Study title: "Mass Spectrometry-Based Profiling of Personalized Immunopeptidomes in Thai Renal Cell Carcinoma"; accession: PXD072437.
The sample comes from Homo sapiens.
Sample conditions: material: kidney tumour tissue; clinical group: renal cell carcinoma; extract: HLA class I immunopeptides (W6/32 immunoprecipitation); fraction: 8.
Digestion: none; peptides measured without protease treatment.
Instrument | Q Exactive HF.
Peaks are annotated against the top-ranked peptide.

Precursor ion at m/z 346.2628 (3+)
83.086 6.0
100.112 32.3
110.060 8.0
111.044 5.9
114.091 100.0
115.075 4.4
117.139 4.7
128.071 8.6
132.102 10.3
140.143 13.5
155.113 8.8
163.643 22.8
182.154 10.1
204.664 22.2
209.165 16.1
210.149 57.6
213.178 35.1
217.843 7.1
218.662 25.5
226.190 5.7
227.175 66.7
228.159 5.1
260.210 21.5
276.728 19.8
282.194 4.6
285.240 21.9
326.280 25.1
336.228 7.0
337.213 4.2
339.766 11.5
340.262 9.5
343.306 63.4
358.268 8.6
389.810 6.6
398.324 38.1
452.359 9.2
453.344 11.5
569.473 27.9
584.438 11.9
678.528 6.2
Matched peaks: 132.102 -> y1 | 358.268 -> y3 | 584.438 -> y5 | 227.175 -> b2 | 340.262 -> b3 | 453.344 -> b4 | 114.091 -> y1-H2O | 209.165 -> b2-H2O
Match: LLLLLLLLL - speculative; or LLILILLLL - speculative; or LILILLLLL - speculative; or LLLLLLLLI - speculative
Leucine and isoleucine cannot be told apart here.